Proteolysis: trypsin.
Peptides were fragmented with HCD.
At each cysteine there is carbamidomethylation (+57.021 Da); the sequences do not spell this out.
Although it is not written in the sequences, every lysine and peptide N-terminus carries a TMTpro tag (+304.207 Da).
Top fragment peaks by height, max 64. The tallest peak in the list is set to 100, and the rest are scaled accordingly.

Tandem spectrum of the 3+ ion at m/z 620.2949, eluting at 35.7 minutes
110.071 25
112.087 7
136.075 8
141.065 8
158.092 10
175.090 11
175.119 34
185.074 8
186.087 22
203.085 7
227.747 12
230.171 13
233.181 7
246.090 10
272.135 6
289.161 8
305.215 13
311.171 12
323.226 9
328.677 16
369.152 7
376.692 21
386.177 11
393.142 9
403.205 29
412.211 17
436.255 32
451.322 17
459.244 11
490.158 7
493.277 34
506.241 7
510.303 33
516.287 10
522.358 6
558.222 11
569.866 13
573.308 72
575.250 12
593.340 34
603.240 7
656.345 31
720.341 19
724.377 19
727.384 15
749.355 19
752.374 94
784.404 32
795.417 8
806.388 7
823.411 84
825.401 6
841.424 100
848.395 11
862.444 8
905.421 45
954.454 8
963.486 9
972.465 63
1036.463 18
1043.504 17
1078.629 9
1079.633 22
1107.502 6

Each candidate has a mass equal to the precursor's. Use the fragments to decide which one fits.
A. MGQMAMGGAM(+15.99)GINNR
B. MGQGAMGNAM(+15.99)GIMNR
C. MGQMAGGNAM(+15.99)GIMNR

(A)

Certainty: 99%
Fragment annotation:
* 112.087 = R-NH3 immonium
* 158.092 = y1-NH3
* 175.090 = internal MA-CO
* 175.119 = y1
* 186.087 = internal GQ
* 203.085 = internal MA
* 246.090 = internal MGG
* 272.135 = y2-NH3
* 289.161 = y2
* 305.215 = cleaved tag
* 386.177 = y3-NH3
* 403.205 = y3
* 436.255 = b1
* 493.277 = b2
* 516.287 = y4
* 573.308 = y5
* 593.340 = a3
* 656.345 = y6-CH4SO
* 720.341 = y6
* 724.377 = a4
* 727.384 = y7-CH4SO
* 752.374 = b4
* 784.404 = y8-CH4SO
* 795.417 = a5
* 806.388 = b5-NH3
* 823.411 = b5
* 841.424 = y9-CH4SO
* 848.395 = y8
* 905.421 = y9
* 954.454 = b6
* 972.465 = y10-CH4SO
* 1036.463 = y10
* 1043.504 = y11-CH4SO
* 1107.502 = y11